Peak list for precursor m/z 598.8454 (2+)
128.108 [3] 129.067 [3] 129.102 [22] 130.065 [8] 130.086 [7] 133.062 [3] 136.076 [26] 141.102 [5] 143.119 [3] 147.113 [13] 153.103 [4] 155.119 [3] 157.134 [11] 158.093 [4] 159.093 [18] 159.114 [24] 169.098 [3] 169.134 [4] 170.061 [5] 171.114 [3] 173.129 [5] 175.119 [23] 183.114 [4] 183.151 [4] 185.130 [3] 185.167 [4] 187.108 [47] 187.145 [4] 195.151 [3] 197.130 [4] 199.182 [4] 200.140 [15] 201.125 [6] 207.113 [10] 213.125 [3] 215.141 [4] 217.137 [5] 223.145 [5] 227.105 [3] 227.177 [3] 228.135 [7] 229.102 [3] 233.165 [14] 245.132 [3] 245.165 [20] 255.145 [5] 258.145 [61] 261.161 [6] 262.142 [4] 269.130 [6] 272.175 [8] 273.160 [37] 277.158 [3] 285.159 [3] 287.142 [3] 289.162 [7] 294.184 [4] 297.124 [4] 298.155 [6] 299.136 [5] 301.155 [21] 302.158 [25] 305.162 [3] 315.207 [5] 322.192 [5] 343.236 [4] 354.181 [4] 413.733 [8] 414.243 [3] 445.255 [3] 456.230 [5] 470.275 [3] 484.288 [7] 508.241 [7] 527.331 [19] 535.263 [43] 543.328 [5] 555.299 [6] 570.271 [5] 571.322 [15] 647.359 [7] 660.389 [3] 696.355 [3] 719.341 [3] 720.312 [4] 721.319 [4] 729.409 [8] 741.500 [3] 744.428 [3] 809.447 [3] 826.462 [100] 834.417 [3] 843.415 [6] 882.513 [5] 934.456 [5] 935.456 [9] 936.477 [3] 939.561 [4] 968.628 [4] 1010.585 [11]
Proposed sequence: SVAIPMLNVPR
Match confidence: confident, 99%
Elemental formula: C53H93N15O14S; Intensity explained: 34%; Backbone bonds with an ion: 7 of 10; Neutral mass: 1195.676 Da
Explained peaks: b8 (826.462), b3 (258.145), b2 (187.108), a2 (159.114), y1 (175.119), y9 (1010.585), y2 (272.175), y6 (729.409), y7^2 (413.733), internal-PMLNV (555.299), internal-PMLN (456.230), y2-NH3 (255.145), y1-NH3 (158.093), y7-NH3 (809.447), b2-H2O (169.098), y8^2 (470.275)

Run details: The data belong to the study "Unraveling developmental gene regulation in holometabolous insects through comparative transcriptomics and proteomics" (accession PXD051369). Derived from Bombyx mori. Experimental condition: material: whole animal; time: egg, freshly laid (white); stage: egg. The digest was prepared with trypsin. These are HCD spectra acquired on Orbitrap Exploris 480.